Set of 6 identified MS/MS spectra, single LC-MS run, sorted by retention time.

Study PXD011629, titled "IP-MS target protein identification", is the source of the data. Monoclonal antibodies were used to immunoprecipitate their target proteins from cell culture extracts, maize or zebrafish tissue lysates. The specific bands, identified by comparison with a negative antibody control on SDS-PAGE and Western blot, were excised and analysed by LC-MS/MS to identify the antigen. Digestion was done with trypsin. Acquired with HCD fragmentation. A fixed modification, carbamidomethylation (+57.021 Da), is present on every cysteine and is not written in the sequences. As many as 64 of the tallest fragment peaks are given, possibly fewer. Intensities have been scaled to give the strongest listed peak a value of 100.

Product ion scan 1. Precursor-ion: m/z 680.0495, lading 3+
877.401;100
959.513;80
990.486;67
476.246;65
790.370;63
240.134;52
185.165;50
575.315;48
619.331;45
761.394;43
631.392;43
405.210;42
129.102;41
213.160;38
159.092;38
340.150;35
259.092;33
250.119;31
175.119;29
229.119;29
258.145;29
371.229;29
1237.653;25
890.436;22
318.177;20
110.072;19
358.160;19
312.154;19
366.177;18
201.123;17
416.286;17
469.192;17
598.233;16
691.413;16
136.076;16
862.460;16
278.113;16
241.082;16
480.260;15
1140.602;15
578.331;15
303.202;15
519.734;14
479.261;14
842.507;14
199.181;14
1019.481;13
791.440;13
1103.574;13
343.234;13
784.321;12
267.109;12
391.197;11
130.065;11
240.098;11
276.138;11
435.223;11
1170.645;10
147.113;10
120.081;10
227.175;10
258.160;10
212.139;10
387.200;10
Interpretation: IVVEHIIM(ox)KPACPLFVR, fairly high
Annotation: y1 175.119 | y5 631.392 | y7 862.460 | y8 959.513 | y8++ 480.260 | b2 213.160 | b5 578.331 | b6 691.413 | y10-CH4SO 1170.645 | a2 185.165 | internal VEH 366.177 | internal VEHI 479.261 | imm. H 110.072 | imm. F 120.081
Likely interfering peptide: GSIIISPCVVCR, charge 2, m/z 680.86; its peaks: b3 258.145 | b4 371.229 | y6 790.370 | y7 877.401 | y8 990.486 | y9 1103.574

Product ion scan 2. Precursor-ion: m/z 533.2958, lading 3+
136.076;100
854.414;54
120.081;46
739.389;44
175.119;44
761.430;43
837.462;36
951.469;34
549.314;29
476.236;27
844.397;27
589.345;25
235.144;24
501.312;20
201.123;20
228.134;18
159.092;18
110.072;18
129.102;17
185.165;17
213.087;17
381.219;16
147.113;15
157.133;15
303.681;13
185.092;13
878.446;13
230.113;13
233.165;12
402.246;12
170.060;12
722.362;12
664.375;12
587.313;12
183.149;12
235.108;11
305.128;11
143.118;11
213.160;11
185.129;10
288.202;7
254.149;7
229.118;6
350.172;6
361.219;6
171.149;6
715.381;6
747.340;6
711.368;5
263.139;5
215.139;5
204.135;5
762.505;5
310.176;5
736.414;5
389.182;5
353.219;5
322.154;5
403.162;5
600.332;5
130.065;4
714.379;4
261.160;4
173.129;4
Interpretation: IFAVAATYPYQVVR, fairly high
Annotation: y1 175.119 | y4 501.312 | y5 664.375 | y6 761.430 | y6++ 381.219 | b2 261.160 | b8 837.462 | a2 233.165 | internal PYQ 389.182 | imm. F 120.081 | imm. Y 136.076

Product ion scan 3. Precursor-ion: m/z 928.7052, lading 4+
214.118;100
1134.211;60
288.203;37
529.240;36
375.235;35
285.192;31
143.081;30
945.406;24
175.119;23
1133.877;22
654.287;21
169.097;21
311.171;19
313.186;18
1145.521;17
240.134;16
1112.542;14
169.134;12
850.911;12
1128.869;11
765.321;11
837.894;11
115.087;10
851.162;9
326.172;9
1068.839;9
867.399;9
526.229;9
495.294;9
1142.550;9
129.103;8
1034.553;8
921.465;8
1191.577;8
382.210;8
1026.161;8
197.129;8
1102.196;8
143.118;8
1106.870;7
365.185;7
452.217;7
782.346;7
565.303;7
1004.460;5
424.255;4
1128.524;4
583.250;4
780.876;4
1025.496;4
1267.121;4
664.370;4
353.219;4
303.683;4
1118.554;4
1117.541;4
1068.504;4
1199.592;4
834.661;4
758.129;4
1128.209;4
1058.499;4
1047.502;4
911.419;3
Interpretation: AAAVPVEFQEHHLSEVQNM(ox)ASEEKLEQVLSSMK, fairly high
Annotation: y3 365.185 | y4 452.217 | y5 565.303 | y6 664.370 | y8 921.465 | y9 1034.553 | y22++ 1267.121 | y26+++ 1025.496 | y27+++ 1068.504 | y29+++ 1133.877 | b2 143.081 | b3 214.118 | b4 313.186 | y1-H2O 129.103 | b19-H2O++ 1058.499 | a2 115.087 | a4 285.192 | internal PVE 326.172 | y27+++ isotope 1068.839 | y29+++ isotope 1134.211

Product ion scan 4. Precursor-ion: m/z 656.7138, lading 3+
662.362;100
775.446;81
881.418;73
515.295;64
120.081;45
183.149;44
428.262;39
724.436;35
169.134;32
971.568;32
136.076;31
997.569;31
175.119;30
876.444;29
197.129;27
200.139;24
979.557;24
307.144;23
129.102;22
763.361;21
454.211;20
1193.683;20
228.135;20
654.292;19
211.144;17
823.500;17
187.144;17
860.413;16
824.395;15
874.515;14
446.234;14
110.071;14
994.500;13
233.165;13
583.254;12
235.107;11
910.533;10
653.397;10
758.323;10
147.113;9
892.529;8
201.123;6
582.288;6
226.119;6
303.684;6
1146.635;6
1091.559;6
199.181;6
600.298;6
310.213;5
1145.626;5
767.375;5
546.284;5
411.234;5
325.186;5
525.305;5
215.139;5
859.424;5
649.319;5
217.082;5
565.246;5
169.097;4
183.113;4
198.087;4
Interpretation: KGLPLGSAVSSPVLFSPVGR, high
Annotation: y1 175.119 | y4 428.262 | y5 515.295 | y6 662.362 | y7 775.446 | y8 874.515 | y9 971.568 | y11 1145.626 | b7 653.397 | b8 724.436 | b9 823.500 | b10 910.533 | b11 997.569 | b13 1193.683 | y4-NH3 411.234 | b2-NH3 169.097 | b10-H2O 892.529 | b11-H2O 979.557 | internal PV-CO 169.134 | internal LP-CO 183.149 | internal PV 197.129 | internal LP 211.144 | internal FS 235.107 | internal PVL 310.213 | internal PLGSAV 525.305 | imm. F 120.081 | y11 isotope 1146.635

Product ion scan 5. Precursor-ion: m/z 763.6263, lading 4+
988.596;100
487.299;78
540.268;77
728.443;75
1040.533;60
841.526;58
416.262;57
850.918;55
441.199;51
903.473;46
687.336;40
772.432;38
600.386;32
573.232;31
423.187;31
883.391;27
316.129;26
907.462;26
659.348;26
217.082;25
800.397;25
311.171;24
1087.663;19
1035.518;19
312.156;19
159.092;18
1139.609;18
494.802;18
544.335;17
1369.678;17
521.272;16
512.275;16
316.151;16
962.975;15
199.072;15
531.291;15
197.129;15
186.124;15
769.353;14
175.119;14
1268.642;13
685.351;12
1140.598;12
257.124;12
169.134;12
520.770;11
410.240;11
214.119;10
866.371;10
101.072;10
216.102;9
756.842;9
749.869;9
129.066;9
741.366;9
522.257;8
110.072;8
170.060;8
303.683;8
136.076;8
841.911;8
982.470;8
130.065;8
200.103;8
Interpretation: WEAGEPVNVGAQLTTETEVHMLQDGIAR, high
Annotation: y1 175.119 | y4 416.262 | y5 531.291 | y6 659.348 | y7 772.432 | y8 903.473 | y9 1040.533 | y9++ 520.770 | y10 1139.609 | y11 1268.642 | y12++ 685.351 | y13++ 749.869 | y14++ 800.397 | y15++ 850.918 | y16++ 907.462 | y19++ 1035.518 | b2 316.129 | b5 573.232 | b7 769.353 | b8 883.391 | b9 982.470 | y15-H2O++ 841.911 | y17-NH3++ 962.975 | b8-NH3 866.371 | internal AG 129.066 | internal PV-CO 169.134 | internal VN-CO 186.124 | internal PV 197.129 | internal AQ 200.103 | internal VN 214.119 | internal GAQ 257.124 | internal PVN 311.171 | internal PVNV 410.240 | imm. Q 101.072 | imm. H 110.072 | imm. W 159.092

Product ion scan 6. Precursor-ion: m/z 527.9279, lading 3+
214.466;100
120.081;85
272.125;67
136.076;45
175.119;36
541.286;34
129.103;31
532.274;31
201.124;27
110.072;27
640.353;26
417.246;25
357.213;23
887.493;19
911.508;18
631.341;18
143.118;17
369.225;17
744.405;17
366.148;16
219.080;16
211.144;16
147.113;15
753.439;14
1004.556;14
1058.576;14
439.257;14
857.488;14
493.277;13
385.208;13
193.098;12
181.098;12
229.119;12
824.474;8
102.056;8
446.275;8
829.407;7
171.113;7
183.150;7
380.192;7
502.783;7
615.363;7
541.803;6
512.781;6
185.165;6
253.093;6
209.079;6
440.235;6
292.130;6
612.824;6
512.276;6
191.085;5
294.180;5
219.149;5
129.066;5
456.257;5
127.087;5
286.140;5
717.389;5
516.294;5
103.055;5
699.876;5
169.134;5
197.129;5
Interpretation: M(ox)AFPLLDM(ox)VDLER, high
Annotation: y1 175.119 | y3 417.246 | y4 532.274 | y5 631.341 | b2 219.080 | b3 366.148 | y7-CH4SO 829.407 | a2 191.085 | internal PLLD 439.257 | imm. E 102.056 | imm. F 120.081
Likely interfering peptide: TKDLPVTEAVFSALVTGHAR, charge 4, m/z 528.79; its peaks: y4 440.235 | y5 541.286 | y6 640.353 | y7 753.439 | y8 824.474 | y9 911.508 | y10 1058.576